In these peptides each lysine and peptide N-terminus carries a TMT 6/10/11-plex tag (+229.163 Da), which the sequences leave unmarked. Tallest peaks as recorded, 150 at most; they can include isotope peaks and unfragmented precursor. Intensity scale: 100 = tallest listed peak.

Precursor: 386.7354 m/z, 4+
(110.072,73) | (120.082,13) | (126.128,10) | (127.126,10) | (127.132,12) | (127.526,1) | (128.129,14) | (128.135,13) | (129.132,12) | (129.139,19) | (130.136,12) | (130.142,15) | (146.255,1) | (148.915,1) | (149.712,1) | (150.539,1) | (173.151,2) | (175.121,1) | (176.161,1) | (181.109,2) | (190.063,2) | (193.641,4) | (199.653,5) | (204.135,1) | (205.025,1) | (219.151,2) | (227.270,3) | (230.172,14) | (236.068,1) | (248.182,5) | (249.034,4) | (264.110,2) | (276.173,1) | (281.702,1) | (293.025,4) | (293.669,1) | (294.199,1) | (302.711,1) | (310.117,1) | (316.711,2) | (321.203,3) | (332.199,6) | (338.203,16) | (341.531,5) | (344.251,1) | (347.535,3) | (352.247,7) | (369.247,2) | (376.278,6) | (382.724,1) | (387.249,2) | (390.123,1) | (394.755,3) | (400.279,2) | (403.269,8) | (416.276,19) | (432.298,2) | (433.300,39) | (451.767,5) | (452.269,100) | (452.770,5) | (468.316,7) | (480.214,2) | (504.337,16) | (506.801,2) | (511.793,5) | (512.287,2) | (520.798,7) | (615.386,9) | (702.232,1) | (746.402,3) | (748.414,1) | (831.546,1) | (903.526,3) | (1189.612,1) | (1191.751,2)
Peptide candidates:
1) RVFVGDHAGK | 0.99
Mods: only the fixed ones
Elemental formula: C64[13C]8H116N18[15N]2O17
Calculated mass: 1542.9036 Da
Mass error: +5.7 ppm
Source protein: BLOC-2 complex member HPS5 (HPS5, Q9UPZ3)
Location: 137-146
Observed mass: 1542.912 Da
Order not shown by the fragments: V2-F3, V4-G5
Identified fragments: 110.072: immonium H, 120.082: immonium F, 126.128: tag reporter, 127.126: tag reporter, 127.132: tag reporter, 128.129: tag reporter, 128.135: tag reporter, 129.132: tag reporter, 129.139: tag reporter, 130.136: tag reporter, 130.142: tag reporter, 193.641: b1++, 230.172: whole tag, 310.117: internal-GDH, 316.711: b3++, 321.203: y4++, 347.535: b7+++, 376.278: y1, 394.755: b5++, 416.276: y2-NH3, 433.300: y2, 452.269: b6++, 452.770: b6++ M+1, 468.316: b2-NH3, 504.337: y3, 511.793: b7-H2O++, 512.287: b7-NH3++, 520.798: b7++, 615.386: b3-NH3, 903.526: b6

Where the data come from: Species: Homo sapiens. Sample conditions: strain: SK-MEL-28; material: melanoma cells. Cleaved with trypsin. For these measurements the instrument was Orbitrap Exploris 480 and fragmentation was done by HCD.